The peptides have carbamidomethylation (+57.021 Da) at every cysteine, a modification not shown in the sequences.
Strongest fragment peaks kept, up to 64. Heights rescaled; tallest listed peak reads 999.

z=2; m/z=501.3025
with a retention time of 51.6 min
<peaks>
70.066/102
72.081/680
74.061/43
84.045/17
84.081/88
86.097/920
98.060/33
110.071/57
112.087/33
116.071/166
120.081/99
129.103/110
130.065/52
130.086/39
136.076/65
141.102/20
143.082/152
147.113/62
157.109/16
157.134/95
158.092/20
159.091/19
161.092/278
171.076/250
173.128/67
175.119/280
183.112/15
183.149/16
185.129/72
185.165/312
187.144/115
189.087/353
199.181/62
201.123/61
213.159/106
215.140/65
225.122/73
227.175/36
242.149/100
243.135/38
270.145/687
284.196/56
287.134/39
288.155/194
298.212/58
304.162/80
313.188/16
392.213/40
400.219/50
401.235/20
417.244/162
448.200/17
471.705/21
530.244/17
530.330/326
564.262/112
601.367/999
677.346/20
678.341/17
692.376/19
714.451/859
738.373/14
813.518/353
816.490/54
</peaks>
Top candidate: STVIALLER
Estimated confidence: uncertain, 50%
Other candidates: STVIALIER [uncertain, 50%]
Assignments for the leading candidate: 72.081: immonium V | 74.061: immonium T | 84.045: immonium E-H2O | 86.097: immonium L/I | 112.087: immonium R-NH3 | 157.109: y1-H2O | 157.134: IA-CO internal | 158.092: y1-NH3 | 161.092: a2 | 171.076: b2-H2O | 173.128: TV-CO internal | 175.119: y1 | 183.112: TV-H2O internal | 185.129: IA internal | 185.165: VI-CO internal | 189.087: b2 | 199.181: LL-CO internal | 201.123: TV internal | 213.159: VI internal | 215.140: LE-CO internal | 225.122: LE-H2O internal | 227.175: LL internal | 243.135: LE internal | 270.145: b3-H2O | 284.196: VIA internal | 287.134: y2-NH3 | 288.155: b3 | 298.212: IAL internal | 304.162: y2 | 400.219: y3-NH3 | 401.235: b4 | 417.244: y3 | 530.330: y4 | 601.367: y5 | 714.451: y6 | 813.518: y7

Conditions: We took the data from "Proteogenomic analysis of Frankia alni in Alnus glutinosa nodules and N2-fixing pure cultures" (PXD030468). Sample conditions: organism: Frankia alni; strain: ACN14a. The proteins had been digested by trypsin. Measured on Q Exactive HF.